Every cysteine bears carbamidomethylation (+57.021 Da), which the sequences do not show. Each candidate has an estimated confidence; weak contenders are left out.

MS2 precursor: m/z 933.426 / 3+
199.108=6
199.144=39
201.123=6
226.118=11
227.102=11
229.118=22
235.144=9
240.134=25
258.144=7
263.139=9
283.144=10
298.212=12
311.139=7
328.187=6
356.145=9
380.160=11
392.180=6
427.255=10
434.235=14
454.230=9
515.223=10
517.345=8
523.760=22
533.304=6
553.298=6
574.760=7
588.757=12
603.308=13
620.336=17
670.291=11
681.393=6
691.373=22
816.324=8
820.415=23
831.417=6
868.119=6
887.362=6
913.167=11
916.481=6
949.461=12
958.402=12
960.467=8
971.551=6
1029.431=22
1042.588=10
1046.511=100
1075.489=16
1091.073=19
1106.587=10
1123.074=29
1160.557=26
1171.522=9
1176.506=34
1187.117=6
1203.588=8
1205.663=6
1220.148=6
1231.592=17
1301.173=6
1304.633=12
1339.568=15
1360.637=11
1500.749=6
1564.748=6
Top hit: YGENSHQAAAFYVEANPEEASVSTAR - 99%
Modifications: none; Matched intensity: 63%; Backbone bonds with an ion: 16 of 25; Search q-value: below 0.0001; Species: Aliivibrio salmonicida; Stretches of unproven order: Y1-Q7, S23-R26
Fragment ions: 434.235 is y4+, 533.304 is y5+, 620.336 is y6+, 691.373 is y7+, 820.415 is y8+, 949.461 is y9+, 1046.511 is y10+, 523.760 is y10++, 1160.557 is y11+, 1231.592 is y12+, 1360.637 is y13+, 816.324 is b7+, 887.362 is b8+, 958.402 is b9+, 1029.431 is b10+, 515.223 is b10++, 1176.506 is b11+, 588.757 is b11++, 1339.568 is b12+, 670.291 is b12++, 603.308 is y6-NH3+, 199.108 is int PE-CO, 201.123 is int VE-CO, 227.102 is int PE, 229.118 is int VE, 235.144 is int YV-CO, 240.134 is int ASV-H2O, 258.144 is int ASV, 263.139 is int YV, 283.144 is int FY-CO, 311.139 is int FY, 356.145 is int PEE, 392.180 is int YVE

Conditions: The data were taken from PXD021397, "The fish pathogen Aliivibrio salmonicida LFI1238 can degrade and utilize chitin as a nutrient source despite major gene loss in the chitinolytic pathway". Species of origin: Aliivibrio salmonicida LFI1238. Sample conditions: strain: LFI1238; medium: minimal medium with 1% beta-chitin as sole carbon source; time: mid-exponential phase. Protein cleavage by trypsin. The spectra come from Q Exactive, and fragmentation was by HCD.